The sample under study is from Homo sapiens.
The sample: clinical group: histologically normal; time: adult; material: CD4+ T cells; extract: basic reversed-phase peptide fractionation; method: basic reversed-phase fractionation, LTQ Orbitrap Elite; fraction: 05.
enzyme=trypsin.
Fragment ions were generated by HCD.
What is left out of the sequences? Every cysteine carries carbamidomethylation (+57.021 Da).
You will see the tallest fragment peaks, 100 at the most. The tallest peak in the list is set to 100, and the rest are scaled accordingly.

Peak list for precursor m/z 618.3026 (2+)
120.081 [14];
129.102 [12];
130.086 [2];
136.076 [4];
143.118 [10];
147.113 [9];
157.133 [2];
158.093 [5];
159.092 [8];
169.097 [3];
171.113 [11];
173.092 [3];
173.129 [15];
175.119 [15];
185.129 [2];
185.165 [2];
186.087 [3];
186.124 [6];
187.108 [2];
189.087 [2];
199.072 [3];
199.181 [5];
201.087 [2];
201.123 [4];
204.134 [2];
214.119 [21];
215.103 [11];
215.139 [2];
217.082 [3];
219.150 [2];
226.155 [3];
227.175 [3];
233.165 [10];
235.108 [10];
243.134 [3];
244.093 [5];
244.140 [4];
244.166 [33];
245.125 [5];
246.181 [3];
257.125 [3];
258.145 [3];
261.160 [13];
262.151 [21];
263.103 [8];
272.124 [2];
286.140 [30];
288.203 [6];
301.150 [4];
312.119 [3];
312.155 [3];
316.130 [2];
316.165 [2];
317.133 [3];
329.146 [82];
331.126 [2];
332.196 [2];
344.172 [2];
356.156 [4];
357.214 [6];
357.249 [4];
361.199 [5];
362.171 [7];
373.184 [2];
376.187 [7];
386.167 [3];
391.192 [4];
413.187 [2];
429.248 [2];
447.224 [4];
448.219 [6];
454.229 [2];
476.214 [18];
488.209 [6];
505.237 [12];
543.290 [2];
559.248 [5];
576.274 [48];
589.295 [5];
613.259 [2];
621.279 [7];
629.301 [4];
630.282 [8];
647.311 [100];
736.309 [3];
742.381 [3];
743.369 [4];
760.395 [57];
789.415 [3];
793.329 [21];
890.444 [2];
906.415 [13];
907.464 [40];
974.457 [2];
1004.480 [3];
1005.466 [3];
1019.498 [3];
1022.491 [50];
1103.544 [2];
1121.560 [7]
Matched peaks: 120.081 [Imm-F]; 157.133 [int LA-CO]; 158.093 [y1-NH3]; 175.119 [y1]; 185.129 [int LA]; 186.087 [int AN]; 186.124 [a2]; 187.108 [int VD-CO]; 189.087 [int ES-CO]; 199.072 [int ES-H2O]; 214.119 [b2]; 215.103 [int VD]; 217.082 [int ES]; 233.165 [int FL-CO]; 235.108 [int DF-CO]; 244.093 [int NE]; 244.140 [y2-H2O]; 245.125 [y2-NH3]; 257.125 [int AAN]; 261.160 [int FL]; 262.151 [y2]; 263.103 [int DF]; 301.150 [a3]; 329.146 [b3]; 331.126 [int NES]; 332.196 [int FLA]; 362.171 [int VDF]; 373.184 [y3-H2O]; 376.187 [int DFL]; 386.167 [int AANE]; 391.192 [y3]; 447.224 [int DFLA]; 448.219 [a4]; 476.214 [b4]; 488.209 [y4-NH3]; 505.237 [y4]; 559.248 [y5-NH3]; 576.274 [y5]; 589.295 [b5]; 629.301 [y6-H2O]; 630.282 [y6-NH3]; 647.311 [y6]; 742.381 [y7-H2O]; 743.369 [y7-NH3]; 760.395 [y7]; 890.444 [y8-NH3]; 907.464 [y8]; 974.457 [b9]; 1004.480 [y9-H2O]; 1005.466 [y9-NH3]; 1022.491 [y9]; 1103.544 [y10-H2O]; 1121.560 [y10]
Candidate: (carb)-AVDFLAANESR, 0.99
Formula: C52H82N16O19
Theoretical neutral mass: 1234.5942 Da
From protein: Inner nuclear membrane protein Man1 (LEMD3, Q9Y2U8)
Protein's organism: Homo sapiens